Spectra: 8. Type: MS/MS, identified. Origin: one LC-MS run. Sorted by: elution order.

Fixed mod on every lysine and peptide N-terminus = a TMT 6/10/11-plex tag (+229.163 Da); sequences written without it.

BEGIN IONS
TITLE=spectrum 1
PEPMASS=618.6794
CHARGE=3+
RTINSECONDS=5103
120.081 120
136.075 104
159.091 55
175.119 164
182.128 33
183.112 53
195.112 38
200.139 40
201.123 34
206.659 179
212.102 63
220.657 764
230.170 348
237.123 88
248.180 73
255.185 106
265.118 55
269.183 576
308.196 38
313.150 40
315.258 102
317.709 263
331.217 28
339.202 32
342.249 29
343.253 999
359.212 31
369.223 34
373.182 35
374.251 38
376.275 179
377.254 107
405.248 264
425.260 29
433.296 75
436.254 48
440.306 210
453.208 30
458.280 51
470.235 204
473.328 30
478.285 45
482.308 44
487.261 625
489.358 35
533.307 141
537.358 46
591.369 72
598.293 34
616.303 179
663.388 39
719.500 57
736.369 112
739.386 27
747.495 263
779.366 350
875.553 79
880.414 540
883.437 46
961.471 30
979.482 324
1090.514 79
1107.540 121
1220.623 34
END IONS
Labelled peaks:
m/z 136.075: immonium Y
m/z 175.119: y1
m/z 183.112: int. VT-H2O
m/z 195.112: int. PP
m/z 201.123: int. VT
m/z 212.102: int. PN
m/z 230.170: tag ion
m/z 237.123: int. TY-CO
m/z 265.118: int. TY
m/z 308.196: int. PPL
m/z 313.150: int. PNT
m/z 315.258: a1
m/z 339.202: int. PLQ
m/z 343.253: b1
m/z 373.182: y3-NH3
m/z 405.248: int. PPPL
m/z 436.254: int. PPLQ
m/z 440.306: b2
m/z 470.235: y4-NH3
m/z 487.261: y4
m/z 533.307: int. PPPLQ
m/z 537.358: b3
m/z 598.293: y5-H2O
m/z 616.303: y5
m/z 719.500: a5
m/z 747.495: b5
m/z 779.366: y6
m/z 875.553: b6
m/z 880.414: y7
m/z 961.471: y8-H2O
m/z 979.482: y8
m/z 1090.514: y9-NH3
m/z 1107.540: y9
m/z 1220.623: y10
Top hit: IPPPLQVTYEPNTR [99%]
Modified residues: only the fixed ones
Calculated mass: 1853.0250 Da
Error: -4.6 ppm
Neutral mass: 1853.016 Da

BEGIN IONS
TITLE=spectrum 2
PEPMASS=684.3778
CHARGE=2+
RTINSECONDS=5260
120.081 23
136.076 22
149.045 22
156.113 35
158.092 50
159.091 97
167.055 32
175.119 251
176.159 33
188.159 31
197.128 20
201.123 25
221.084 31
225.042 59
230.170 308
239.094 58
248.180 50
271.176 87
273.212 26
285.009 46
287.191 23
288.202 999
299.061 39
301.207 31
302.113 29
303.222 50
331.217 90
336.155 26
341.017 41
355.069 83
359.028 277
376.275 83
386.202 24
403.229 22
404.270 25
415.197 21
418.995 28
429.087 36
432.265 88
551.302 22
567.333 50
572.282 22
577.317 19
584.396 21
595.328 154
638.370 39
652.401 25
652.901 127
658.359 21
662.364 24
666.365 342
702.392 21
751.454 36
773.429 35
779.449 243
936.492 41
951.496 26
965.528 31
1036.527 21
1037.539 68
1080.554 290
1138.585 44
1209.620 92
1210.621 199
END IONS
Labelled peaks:
m/z 136.076: immonium Y
m/z 158.092: y1-NH3
m/z 159.091: immonium W
m/z 175.119: y1
m/z 230.170: tag ion
m/z 271.176: y2-NH3
m/z 288.202: y2
m/z 302.113: int. WD
m/z 303.222: a1
m/z 331.217: b1
m/z 336.155: int. TYA
m/z 386.202: y3-NH3
m/z 403.229: y3
m/z 404.270: a2
m/z 415.197: int. LWD
m/z 432.265: b2
m/z 567.333: a3
m/z 572.282: y4-NH3
m/z 577.317: b3-H2O
m/z 595.328: b3
m/z 638.370: a4
m/z 666.365: b4
m/z 702.392: y5
m/z 751.454: a5
m/z 773.429: y6
m/z 779.449: b5
m/z 936.492: y7
m/z 965.528: b6
m/z 1037.539: y8
m/z 1080.554: b7
Top hit: TTYALWDLR [99%]
Modified residues: only the fixed ones
Calculated mass: 1366.7448 Da
Error: -2.7 ppm
Species: Drosophila melanogaster
Neutral mass: 1366.741 Da

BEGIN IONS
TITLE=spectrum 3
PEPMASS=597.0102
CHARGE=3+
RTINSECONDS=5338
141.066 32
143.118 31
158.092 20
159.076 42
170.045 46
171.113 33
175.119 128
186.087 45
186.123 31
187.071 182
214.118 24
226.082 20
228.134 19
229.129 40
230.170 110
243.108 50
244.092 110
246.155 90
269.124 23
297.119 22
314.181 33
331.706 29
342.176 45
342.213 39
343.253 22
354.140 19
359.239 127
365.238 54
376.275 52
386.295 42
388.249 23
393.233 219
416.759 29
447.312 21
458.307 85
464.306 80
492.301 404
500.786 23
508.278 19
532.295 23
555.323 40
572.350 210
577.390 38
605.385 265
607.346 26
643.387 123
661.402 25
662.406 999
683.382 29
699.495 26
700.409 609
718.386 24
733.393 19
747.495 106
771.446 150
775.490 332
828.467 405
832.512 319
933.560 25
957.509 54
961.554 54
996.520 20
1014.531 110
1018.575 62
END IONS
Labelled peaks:
m/z 143.118: int. IG-CO
m/z 158.092: y1-NH3
m/z 159.076: int. GE-CO
m/z 171.113: int. IG
m/z 175.119: y1
m/z 186.087: int. AN
m/z 186.123: int. NV-CO
m/z 187.071: int. GE
m/z 214.118: int. NV
m/z 226.082: int. GEG-H2O
m/z 228.134: int. GLG
m/z 229.129: y2-NH3
m/z 230.170: tag ion
m/z 243.108: int. GAN
m/z 244.092: int. GEG
m/z 246.155: y2
m/z 342.176: int. GANV
m/z 342.213: y3-NH3
m/z 359.239: y3
m/z 365.238: a1
m/z 393.233: b1
m/z 458.307: y4
m/z 464.306: a2
m/z 492.301: b2
m/z 555.323: y5-NH3
m/z 572.350: y5
m/z 577.390: a3
m/z 605.385: b3
m/z 643.387: y6
m/z 662.406: b4
m/z 683.382: y7-NH3
m/z 700.409: y7
m/z 747.495: a5
m/z 771.446: y8
m/z 775.490: b5
m/z 828.467: y9
m/z 832.512: b6
m/z 933.560: a7
m/z 957.509: y10
m/z 961.554: b7
m/z 996.520: y11-H2O
m/z 1014.531: y11
m/z 1018.575: b8
Top hit: YVIGLGEGAGANVLAR [99%]
Modified residues: only the fixed ones
Calculated mass: 1788.0097 Da
Error: -0.5 ppm
Neutral mass: 1788.009 Da

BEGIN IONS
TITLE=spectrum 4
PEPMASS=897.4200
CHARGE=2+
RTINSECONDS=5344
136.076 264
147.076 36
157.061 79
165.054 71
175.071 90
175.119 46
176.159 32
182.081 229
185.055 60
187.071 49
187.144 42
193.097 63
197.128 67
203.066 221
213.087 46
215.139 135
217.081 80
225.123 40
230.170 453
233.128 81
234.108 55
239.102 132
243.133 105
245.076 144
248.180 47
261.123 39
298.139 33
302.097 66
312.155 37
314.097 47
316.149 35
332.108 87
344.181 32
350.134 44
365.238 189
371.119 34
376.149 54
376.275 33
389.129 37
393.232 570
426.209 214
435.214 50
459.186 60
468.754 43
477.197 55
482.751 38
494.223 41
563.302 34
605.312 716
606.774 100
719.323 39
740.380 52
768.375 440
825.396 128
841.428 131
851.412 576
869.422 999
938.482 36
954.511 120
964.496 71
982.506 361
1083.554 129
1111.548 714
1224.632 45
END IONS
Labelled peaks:
m/z 136.076: immonium Y
m/z 175.071: int. SD-CO
m/z 182.081: y1
m/z 185.055: int. SD-H2O
m/z 187.071: int. EG
m/z 187.144: int. TI-CO
m/z 197.128: int. TI-H2O
m/z 203.066: int. SD
m/z 213.087: int. PD
m/z 215.139: int. TI
m/z 217.081: int. DE-CO
m/z 225.123: int. IE-H2O
m/z 230.170: tag ion
m/z 239.102: y2
m/z 243.133: int. IE
m/z 245.076: int. DE
m/z 298.139: int. ISD-H2O
m/z 302.097: int. DEG
m/z 314.097: int. SDE-H2O
m/z 316.149: int. ISD
m/z 332.108: int. SDE
m/z 344.181: int. TIE
m/z 350.134: y3-H2O
m/z 365.238: a1
m/z 376.149: int. PDY
m/z 389.129: int. SDEG
m/z 393.232: b1
m/z 477.197: int. PDYT
m/z 605.312: b3
m/z 719.323: int. PDYTIE
m/z 740.380: a4
m/z 768.375: b4
m/z 841.428: a5
m/z 851.412: b5-H2O
m/z 869.422: b5
m/z 954.511: a6
m/z 964.496: b6-H2O
m/z 982.506: b6
m/z 1083.554: a7
m/z 1111.548: b7
m/z 1224.632: b8
Top hit: YPDYTIEISDEGY [99%]
Modified residues: only the fixed ones
Calculated mass: 1792.8246 Da
Error: +0.5 ppm
Neutral mass: 1792.825 Da

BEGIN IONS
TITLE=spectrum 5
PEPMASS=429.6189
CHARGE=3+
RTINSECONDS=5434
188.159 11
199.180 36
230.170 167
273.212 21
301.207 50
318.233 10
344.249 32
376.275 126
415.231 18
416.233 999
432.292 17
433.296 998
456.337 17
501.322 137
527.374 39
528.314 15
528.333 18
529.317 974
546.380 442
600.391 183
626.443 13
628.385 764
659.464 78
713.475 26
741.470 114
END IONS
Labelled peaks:
m/z 230.170: tag ion
m/z 273.212: a1
m/z 301.207: b1
m/z 376.275: y1
m/z 416.233: b2
m/z 433.296: y2
m/z 501.322: a3
m/z 529.317: b3
m/z 546.380: y3
m/z 600.391: a4
m/z 628.385: b4
m/z 659.464: y4
m/z 713.475: a5
m/z 741.470: b5
Top hit: ADLVILGK [99%]
Modified residues: only the fixed ones
Calculated mass: 1285.8375 Da
Error: -2.1 ppm
Species: Drosophila melanogaster
Neutral mass: 1285.835 Da

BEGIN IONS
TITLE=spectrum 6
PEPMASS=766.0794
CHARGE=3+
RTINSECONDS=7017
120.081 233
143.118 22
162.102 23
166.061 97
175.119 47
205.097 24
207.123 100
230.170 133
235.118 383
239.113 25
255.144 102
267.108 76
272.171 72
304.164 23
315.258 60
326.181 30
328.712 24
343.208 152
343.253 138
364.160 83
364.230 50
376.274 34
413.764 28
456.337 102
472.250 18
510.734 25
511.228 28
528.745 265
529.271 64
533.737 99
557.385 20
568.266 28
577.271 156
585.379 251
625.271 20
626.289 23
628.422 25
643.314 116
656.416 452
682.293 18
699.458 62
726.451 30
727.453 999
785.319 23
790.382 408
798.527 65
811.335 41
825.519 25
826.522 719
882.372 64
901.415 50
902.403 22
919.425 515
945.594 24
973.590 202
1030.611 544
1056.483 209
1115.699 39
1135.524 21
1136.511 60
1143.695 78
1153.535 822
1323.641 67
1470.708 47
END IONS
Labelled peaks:
m/z 120.081: immonium F
m/z 175.119: y1
m/z 205.097: int. FG
m/z 207.123: int. PH-CO
m/z 230.170: tag ion
m/z 235.118: int. PH
m/z 239.113: int. HE-CO
m/z 255.144: y2-NH3
m/z 267.108: int. HE
m/z 272.171: y2
m/z 304.164: int. VFG
m/z 315.258: a1
m/z 326.181: y3-NH3
m/z 343.208: y3
m/z 343.253: b1
m/z 364.160: int. PHE
m/z 456.337: b2
m/z 472.250: y4
m/z 511.228: int. PHEF
m/z 528.745: y9++
m/z 529.271: y5
m/z 557.385: a3
m/z 568.266: y10-H2O++
m/z 577.271: y10++
m/z 585.379: b3
m/z 625.271: int. PHEFN
m/z 626.289: y6-NH3
m/z 628.422: a4
m/z 643.314: y6
m/z 656.416: b4
m/z 682.293: int. PHEFNG
m/z 699.458: a5
m/z 727.453: b5
m/z 790.382: y7
m/z 798.527: a6
m/z 826.522: b6
m/z 901.415: y8-H2O
m/z 902.403: y8-NH3
m/z 919.425: y8
m/z 945.594: a7
m/z 973.590: b7
m/z 1030.611: b8
m/z 1056.483: y9
m/z 1115.699: a9
m/z 1135.524: y10-H2O
m/z 1136.511: y10-NH3
m/z 1143.695: b9
m/z 1153.535: y10
m/z 1323.641: y12
m/z 1470.708: y13
Top hit: ILEAAVFGIPHEFNGEAPR [99%]
Modified residues: only the fixed ones
Calculated mass: 2295.2215 Da
Error: -2.2 ppm
Species: Drosophila melanogaster
Neutral mass: 2295.216 Da

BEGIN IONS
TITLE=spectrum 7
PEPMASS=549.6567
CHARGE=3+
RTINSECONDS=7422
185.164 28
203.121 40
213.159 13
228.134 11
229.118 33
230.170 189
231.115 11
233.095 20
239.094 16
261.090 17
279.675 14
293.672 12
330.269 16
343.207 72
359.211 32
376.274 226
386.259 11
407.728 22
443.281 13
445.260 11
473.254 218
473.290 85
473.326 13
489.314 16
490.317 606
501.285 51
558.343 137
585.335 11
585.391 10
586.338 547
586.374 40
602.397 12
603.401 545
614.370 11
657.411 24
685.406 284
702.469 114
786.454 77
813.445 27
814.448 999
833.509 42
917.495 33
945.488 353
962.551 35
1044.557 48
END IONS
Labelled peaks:
m/z 185.164: int. IV-CO
m/z 203.121: int. MV-CO
m/z 213.159: int. IV
m/z 228.134: int. NI
m/z 229.118: int. VE
m/z 230.170: tag ion
m/z 231.115: int. MV
m/z 233.095: int. EM-CO
m/z 261.090: int. EM
m/z 359.211: b1
m/z 376.274: y1
m/z 445.260: a2
m/z 473.254: b2
m/z 473.290: y2-NH3
m/z 490.317: y2
m/z 558.343: a3
m/z 585.391: y3-H2O
m/z 586.338: b3
m/z 586.374: y3-NH3
m/z 603.401: y3
m/z 657.411: a4
m/z 685.406: b4
m/z 702.469: y4
m/z 786.454: a5
m/z 814.448: b5
m/z 833.509: y5
m/z 917.495: a6
m/z 945.488: b6
m/z 962.551: y6
m/z 1044.557: b7
Top hit: ENIVEMVLNK [99%]
Modified residues: only the fixed ones
Calculated mass: 1645.9479 Da
Error: +0.2 ppm
Species: Drosophila melanogaster
Neutral mass: 1645.948 Da

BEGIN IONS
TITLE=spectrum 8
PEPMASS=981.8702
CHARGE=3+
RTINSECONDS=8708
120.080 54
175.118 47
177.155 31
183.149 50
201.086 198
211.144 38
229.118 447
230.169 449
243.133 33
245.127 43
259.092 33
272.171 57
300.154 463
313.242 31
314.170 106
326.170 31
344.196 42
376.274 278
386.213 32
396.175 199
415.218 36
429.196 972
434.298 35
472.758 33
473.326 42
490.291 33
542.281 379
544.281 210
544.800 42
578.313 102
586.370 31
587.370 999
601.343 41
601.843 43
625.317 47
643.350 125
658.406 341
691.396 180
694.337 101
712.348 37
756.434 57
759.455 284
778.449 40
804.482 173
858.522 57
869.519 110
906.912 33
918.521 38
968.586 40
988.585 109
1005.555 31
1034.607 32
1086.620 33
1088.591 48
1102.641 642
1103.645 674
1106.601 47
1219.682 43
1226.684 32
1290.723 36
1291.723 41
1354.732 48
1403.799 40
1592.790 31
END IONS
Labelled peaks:
m/z 175.118: y1
m/z 230.169: tag ion
m/z 272.171: y2
m/z 386.213: y3
m/z 544.281: y5
m/z 578.313: b3
m/z 643.350: y6
m/z 691.396: b4
m/z 756.434: y7
m/z 804.482: b5
m/z 869.519: y8
m/z 918.521: b6
m/z 968.586: y9
m/z 1005.555: b7
m/z 1088.591: b8-H2O
m/z 1106.601: b8
m/z 1219.682: b9
m/z 1290.723: b10
m/z 1291.723: b10 13C
m/z 1354.732: y13
Top hit: ANYLLNSTIAGLEEADAVLLVGTNPR [99%]
Modified residues: only the fixed ones
Calculated mass: 2942.5916 Da
Error: -1.0 ppm
Neutral mass: 2942.589 Da

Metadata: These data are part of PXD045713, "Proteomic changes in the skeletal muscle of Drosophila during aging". Origin (species): Drosophila melanogaster. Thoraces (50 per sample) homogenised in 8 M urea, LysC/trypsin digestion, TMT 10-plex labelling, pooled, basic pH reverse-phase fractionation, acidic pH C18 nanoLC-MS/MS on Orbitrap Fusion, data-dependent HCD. The sample: run type: fraction series; strain: w1118; material: thorax (skeletal muscle), male; mixed conditions: age 1 week and 8 weeks; fraction: 3. Proteins were cut into peptides with trypsin. Tandem mass spectra were obtained on Orbitrap Fusion by means of HCD fragmentation.